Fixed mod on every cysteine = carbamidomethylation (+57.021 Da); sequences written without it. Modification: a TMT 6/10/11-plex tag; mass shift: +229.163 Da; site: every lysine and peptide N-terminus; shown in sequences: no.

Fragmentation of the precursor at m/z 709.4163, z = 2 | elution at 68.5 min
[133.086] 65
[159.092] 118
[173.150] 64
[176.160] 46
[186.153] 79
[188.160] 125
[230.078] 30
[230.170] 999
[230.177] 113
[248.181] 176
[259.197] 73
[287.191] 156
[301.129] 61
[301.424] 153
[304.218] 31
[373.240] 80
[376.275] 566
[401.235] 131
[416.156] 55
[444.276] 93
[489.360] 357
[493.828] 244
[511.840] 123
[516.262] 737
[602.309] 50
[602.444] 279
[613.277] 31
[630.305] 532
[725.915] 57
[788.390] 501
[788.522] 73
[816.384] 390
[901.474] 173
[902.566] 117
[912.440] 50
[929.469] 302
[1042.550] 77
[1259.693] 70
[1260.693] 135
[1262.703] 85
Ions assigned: 376.275 y1 +K; 489.360 y2 +I; 602.444 y3 +L; 788.522 y4 +W; 902.566 y5 +N; 287.191 b1 +G; 401.235 b2 +N; 516.262 b3 +D; 630.305 b4 +N; 816.384 b5 +W; 929.469 b6 +L; 1042.550 b7 +I; 613.277 b4-NH3; 912.440 b6-NH3; 259.197 a1; 373.240 a2; 602.309 a4; 788.390 a5; 901.474 a6; 230.078 internal-ND; 301.129 internal-NW; 416.156 internal-DNW; 159.092 Imm-W; 230.170 cleaved tag
ID: GNDNWLIK
Match probability: 0.99
Modifications: only the fixed ones | Molecular formula: C59[13C]8H106N14[15N]2O17 | Error: +3.5 ppm | Intensity explained: 78% | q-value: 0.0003 | Taxon: Mus musculus | Precursor neutral mass: 1416.818 Da | Stretches of unproven order: none

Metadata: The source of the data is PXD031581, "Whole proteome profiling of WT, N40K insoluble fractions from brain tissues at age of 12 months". Derived from Mus musculus. Sample conditions: run type: fraction series; material: hippocampus; time: 12 months of age; extract: RIPA-insoluble fraction (8 M urea, 2% SDS); tmt mix: wild type and N40K transgenic; fraction: 15. Peptides were produced with trypsin as the protease. Mass spectrometer: Q Exactive HF. Fragmentation method: HCD.